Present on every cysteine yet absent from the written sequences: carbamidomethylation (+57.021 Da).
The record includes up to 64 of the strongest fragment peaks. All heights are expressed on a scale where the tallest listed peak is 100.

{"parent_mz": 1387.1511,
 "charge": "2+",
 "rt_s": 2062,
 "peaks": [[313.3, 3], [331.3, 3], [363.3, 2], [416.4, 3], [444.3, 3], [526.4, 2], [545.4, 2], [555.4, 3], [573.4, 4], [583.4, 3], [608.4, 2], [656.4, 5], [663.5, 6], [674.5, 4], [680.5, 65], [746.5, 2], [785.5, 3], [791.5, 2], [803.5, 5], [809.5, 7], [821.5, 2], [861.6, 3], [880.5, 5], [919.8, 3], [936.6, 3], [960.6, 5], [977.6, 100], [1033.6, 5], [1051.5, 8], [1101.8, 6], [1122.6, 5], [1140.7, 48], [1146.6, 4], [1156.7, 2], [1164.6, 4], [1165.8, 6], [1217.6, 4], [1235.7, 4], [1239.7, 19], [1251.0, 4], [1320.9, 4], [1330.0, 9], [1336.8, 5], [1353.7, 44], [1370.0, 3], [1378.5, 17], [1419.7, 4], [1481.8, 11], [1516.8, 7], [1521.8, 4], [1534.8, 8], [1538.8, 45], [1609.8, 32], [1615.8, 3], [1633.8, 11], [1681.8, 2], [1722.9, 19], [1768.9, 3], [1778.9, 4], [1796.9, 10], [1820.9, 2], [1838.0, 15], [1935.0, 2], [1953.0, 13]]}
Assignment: DGTGIETFDDLAGKNVYPAEPGYSTR (0.99)
Modified residues: none
Monoisotopic mass: 2772.2879 Da
Measured neutral mass: 2772.288 Da
Residues the ladder does not order: G2-G4, S24-R26
Labelled peaks: b4-18 313.3, b4 331.3, y3 363.3, a5 416.4, b5 444.3, y4 526.4, a6 545.4, b6-18 555.4, b6 573.4, y5 583.4, b7-18 656.4, y6-17 663.5, b7 674.5, y6 680.5, y7-18 791.5, b8-18 803.5, y7 809.5, b8 821.5, y8 880.5, b9 936.6, y9-17 960.6, y9 977.6, b10-18 1033.6, b10 1051.5, y10-18 1122.6, y10 1140.7, b11-18 1146.6, b11 1164.6, y21^2 1165.8, b12-18 1217.6, b12 1235.7, y11 1239.7, y25^2 1330.0, y12-17 1336.8, y12 1353.7, precursor-18^2 1378.5, y13 1481.8, b15-18 1516.8, y14-17 1521.8, b15 1534.8, y14 1538.8, y15 1609.8, b16-18 1615.8, b16 1633.8, y16 1722.9, a17 1768.9, b17-18 1778.9, b17 1796.9, y17-17 1820.9, y17 1838.0, y18-18 1935.0, y18 1953.0

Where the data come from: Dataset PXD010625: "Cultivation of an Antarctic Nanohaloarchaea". The sample: run type: fraction series; organism: Candidatus Nanohaloarchaeum antarcticus with Halorubrum lacusprofundi (enrichment co-culture); material: cells (whole cell protein extract); extract: SDS-PAGE gel slice, in-gel trypsin digest; fraction: gel slice below 52 kDa. Peptides were produced with trypsin as the protease. Acquisition was done on Orbitrap Fusion Lumos. Expect fragment mass errors of up to 0.5 m/z.